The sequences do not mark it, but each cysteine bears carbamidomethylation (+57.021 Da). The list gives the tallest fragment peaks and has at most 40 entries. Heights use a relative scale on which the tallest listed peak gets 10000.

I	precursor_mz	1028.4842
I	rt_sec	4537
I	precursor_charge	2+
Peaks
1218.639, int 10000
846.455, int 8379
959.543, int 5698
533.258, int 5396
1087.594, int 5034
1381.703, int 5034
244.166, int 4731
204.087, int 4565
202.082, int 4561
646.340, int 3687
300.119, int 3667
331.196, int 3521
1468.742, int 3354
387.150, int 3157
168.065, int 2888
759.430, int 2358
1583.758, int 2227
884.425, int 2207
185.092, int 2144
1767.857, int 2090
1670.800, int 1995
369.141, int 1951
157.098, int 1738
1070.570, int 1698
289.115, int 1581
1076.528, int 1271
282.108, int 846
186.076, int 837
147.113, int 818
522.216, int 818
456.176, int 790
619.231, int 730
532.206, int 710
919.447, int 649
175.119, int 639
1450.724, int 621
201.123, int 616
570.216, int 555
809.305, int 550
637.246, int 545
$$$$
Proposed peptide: SNSPSDSYMQLSLLSDSPK
Confidence: confident, 99%
Elemental formula: C86H138N22O34S | Matched intensity: 86% | Bonds covered: 16 of 18 | Protein match: CD109 antigen (DPMN_116580, A0A9D4QU28) | Taxon: Dreissena polymorpha | Precursor neutral mass: 2054.954 Da | Residues whose order the peaks leave open: S1-N2, S15-D16
Assigned peaks: y1 147.113; y2 244.166; y3 331.196; y5 533.258; y6 646.340; y7 759.430; y8 846.455; y9 959.543; y10 1087.594; y11 1218.639; y12 1381.703; y13 1468.742; y14 1583.758; y15 1670.800; y16 1767.857; y16 2+ 884.425; b2 202.082; b3 289.115; y10-NH3 1070.570; y13-H2O 1450.724; b4-NH3 369.141; b5-NH3 456.176; b6-H2O 570.216; SP-CO internal 157.098; SP internal 185.092; LS internal 201.123; PSD-H2O internal 282.108; PSD internal 300.119; SPSD internal 387.150

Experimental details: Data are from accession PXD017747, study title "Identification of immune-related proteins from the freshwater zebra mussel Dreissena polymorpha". Material from Dreissena polymorpha was analysed. The peptides result from digestion with trypsin. MS/MS acquired on Q Exactive HF.